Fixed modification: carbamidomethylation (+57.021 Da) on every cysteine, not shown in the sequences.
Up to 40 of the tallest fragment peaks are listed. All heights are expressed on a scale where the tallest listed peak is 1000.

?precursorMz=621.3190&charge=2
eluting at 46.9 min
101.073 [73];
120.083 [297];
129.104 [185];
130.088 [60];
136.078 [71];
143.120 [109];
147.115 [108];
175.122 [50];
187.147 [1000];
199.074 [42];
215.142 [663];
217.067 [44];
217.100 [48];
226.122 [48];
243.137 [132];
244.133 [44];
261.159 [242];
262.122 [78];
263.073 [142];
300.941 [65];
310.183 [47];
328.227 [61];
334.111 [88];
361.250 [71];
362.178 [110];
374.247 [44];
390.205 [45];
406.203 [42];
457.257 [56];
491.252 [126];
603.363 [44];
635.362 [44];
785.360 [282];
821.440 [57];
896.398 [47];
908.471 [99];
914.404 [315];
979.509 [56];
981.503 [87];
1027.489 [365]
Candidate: TLIEYMTENK
Confidence in the match: high, 99%
Modified residues: none
Chemical formula: C54H88N12O19S
Bonds covered: 7 of 9
Taxon: Carnobacterium divergens
Interpreted peaks: 129.104 is y_1-H2O+ | 130.088 is y_1-NH3+ | 136.078 is Y immonium | 147.115 is y_1+ | 187.147 is a_2+ | 215.142 is b_2+ | 243.137 is int IE | 244.133 is y_2-NH3+ | 261.159 is y_2+ | 328.227 is b_3+ | 390.205 is y_3+ | 406.203 is int IEY | 491.252 is y_4+ | 785.360 is y_6+ | 896.398 is y_7-H2O+ | 914.404 is y_7+ | 1027.489 is y_8+
Probable second peptide in the scan: M(ox)DASWNFINK, 2+, precursor 621.29. Ions: 263.073 is b_2+ | 334.111 is b_3+ | 374.247 is y_3+ | 635.362 is y_5+ | 821.440 is y_6+ | 908.471 is y_7+ | 979.509 is y_8+

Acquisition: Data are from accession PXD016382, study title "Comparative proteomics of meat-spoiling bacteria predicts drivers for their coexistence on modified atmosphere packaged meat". Sample conditions: material: bacterial cells; medium: meat simulation medium; time: exponential growth phase. For digestion, trypsin was used. Instrument: Q Exactive HF-X (fragmentation by HCD).